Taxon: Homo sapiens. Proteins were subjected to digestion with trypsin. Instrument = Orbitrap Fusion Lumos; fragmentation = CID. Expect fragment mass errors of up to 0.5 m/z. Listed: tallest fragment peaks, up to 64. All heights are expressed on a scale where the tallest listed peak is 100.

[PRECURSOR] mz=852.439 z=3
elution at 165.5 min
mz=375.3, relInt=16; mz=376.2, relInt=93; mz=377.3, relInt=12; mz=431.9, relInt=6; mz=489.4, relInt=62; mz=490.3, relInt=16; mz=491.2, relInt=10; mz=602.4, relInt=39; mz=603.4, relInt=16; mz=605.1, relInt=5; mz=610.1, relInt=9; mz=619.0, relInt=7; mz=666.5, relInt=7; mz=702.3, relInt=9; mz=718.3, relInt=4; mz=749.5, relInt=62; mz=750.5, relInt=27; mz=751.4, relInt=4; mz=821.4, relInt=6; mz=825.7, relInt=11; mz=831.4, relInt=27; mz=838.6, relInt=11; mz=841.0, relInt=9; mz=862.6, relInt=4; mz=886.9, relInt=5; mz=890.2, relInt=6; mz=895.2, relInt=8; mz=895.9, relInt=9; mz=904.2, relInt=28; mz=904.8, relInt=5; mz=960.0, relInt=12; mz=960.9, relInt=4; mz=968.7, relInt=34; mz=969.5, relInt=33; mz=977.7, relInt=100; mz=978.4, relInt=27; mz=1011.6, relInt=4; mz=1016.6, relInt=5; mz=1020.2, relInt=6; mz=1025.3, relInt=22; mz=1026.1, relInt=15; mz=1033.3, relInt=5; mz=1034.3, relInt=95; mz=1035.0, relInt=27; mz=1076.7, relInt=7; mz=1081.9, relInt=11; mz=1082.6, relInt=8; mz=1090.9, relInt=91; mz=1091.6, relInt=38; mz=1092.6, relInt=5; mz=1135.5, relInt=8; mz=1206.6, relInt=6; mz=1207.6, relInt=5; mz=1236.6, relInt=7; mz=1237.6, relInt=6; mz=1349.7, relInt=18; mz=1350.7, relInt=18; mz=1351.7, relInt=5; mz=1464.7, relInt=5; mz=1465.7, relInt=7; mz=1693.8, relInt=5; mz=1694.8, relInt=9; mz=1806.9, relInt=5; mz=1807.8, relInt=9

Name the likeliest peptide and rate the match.
(+229.16)-YWNYSHSAPQDDLM(+15.99)LIK(+229.16) 0.99

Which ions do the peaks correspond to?
y(1) at 376.2 | y(2) at 489.4 | y(3) at 602.4 | y(4) at 749.5 | y(4)^2 at 375.3 | y(5) at 862.6 | y(5)^2 at 431.9 | b(12) at 1693.8 | b(13) at 1806.9 | b(13)^2 at 904.2 | b(15)^2 at 1034.3 | b(16)^2 at 1090.9 | b(12)-H2O^2 at 838.6 | y(6) or b(14)^2 at 977.7 | b(15)-H2O^2 or b(15)-NH3^2 at 1025.3 | y(1)+i at 377.3 | y(2)+i at 490.3 | y(3)+i at 603.4 | y(4)+i at 750.5

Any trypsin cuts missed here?
No.

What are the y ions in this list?
y1, y2, y3, y4 and y5.

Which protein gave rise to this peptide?
Probable inactive serine protease 37 (PRSS37, A4D1T9), residues 88 to 104.

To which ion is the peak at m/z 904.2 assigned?
The ion b(13)^2 gives the peak at m/z 904.2; it corresponds to the first 13 residues (YWNYSHSAPQDDL), charge 2+.